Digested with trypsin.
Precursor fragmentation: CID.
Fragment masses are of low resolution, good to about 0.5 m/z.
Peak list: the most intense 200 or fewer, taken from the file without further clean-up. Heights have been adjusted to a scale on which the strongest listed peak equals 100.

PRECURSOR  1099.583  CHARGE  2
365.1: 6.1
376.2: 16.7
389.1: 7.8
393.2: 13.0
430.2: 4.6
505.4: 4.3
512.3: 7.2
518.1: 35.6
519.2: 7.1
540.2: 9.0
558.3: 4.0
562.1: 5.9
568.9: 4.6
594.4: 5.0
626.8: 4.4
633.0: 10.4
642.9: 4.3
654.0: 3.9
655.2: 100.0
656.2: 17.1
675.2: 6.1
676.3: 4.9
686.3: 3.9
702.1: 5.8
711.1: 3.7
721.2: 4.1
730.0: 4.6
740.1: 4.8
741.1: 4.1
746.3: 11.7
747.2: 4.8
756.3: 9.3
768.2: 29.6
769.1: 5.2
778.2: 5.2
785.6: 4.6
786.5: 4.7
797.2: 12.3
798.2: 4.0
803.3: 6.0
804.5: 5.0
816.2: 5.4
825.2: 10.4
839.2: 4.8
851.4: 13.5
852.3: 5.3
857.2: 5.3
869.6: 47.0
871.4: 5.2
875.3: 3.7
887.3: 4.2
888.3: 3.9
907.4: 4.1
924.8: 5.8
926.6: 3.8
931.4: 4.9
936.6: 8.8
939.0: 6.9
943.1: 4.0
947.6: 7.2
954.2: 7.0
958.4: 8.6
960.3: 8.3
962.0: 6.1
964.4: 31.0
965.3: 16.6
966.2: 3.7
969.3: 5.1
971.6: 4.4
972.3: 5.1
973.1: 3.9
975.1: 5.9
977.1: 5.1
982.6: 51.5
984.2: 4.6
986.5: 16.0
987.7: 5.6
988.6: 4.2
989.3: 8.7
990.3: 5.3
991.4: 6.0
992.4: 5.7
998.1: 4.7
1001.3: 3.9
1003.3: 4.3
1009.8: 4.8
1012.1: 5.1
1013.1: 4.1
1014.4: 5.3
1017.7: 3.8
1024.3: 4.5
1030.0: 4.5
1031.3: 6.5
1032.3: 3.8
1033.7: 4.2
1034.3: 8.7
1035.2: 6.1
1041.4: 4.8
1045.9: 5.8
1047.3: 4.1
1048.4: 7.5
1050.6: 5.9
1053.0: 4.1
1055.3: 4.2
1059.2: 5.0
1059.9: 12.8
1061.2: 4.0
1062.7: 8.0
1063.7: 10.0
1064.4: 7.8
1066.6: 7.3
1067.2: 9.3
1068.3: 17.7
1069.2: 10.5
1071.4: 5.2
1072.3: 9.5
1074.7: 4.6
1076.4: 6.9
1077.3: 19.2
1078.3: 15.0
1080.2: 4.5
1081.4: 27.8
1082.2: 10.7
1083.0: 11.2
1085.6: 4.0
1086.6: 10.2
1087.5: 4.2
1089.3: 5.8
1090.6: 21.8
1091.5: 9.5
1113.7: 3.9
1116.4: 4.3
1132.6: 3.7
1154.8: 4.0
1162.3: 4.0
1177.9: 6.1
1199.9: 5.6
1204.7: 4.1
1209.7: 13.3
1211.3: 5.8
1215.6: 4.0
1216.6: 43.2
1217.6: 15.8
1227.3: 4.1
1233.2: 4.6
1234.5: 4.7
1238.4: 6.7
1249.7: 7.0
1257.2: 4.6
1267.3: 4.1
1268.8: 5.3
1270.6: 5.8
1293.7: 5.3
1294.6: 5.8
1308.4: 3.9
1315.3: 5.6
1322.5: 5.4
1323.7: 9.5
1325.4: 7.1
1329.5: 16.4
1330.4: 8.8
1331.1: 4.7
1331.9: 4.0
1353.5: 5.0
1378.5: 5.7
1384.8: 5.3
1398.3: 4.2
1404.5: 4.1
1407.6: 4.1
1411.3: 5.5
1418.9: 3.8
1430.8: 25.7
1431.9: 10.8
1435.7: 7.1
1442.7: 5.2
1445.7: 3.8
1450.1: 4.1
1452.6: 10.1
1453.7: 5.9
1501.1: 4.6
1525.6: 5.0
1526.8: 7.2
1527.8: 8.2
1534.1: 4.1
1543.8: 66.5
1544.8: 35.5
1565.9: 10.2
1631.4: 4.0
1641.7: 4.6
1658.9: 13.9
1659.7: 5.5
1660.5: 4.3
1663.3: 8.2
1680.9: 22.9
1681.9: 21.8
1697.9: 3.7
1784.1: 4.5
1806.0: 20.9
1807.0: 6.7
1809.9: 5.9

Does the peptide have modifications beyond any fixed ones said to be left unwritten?
Yes, this peptide carries a TMT 6/10/11-plex tag on the N-terminus.

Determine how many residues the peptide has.
16 residues in total.

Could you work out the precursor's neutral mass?
Computed: 2197.151 Da. Method: (m/z − 1.00728) × 2.

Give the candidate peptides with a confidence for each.
1. (tmt)-YFDLTIINNEIDETIR, 0.99

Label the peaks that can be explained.
b1	393.2
a2	512.3
y4	518.1
y4 isotope	519.2
b2	540.2
b3	655.2
b3 isotope	656.2
y6	746.3
y6 isotope	747.2
b5-H2O	851.4
b5-H2O isotope	852.3
b5	869.6
b6-H2O	964.4
b6-H2O isotope	965.3
b6	982.6
y8	989.3
y8 isotope	990.3
y9-NH3	1086.6
y9-NH3 isotope	1087.5
precursor-H2O²⁺	1090.6
b8	1209.7
y10	1216.6
y10 isotope	1217.6
b9	1323.7
y11	1329.5
y11 isotope	1330.4
y12	1430.8
y12 isotope	1431.9
b10-NH3	1435.7
b10	1452.6
b10 isotope	1453.7
y13	1543.8
y13 isotope	1544.8
b11	1565.9
y14	1658.9
y14 isotope	1659.7
b12	1680.9
b12 isotope	1681.9
y15	1806.0
y15 isotope	1807.0
b13	1809.9

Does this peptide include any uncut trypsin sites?
Missed cleavages: none.

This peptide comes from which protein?
Peripheral plasma membrane protein CASK (CASK, O14936), residues 889 to 904.

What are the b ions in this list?
b1, b2, b3, b5, b6, b8, b9, b10, b11, b12 and b13.

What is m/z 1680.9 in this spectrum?
The annotation at m/z 1680.9 is b12, which stands for the first 12 residues (YFDLTIINNEID), charge 1+.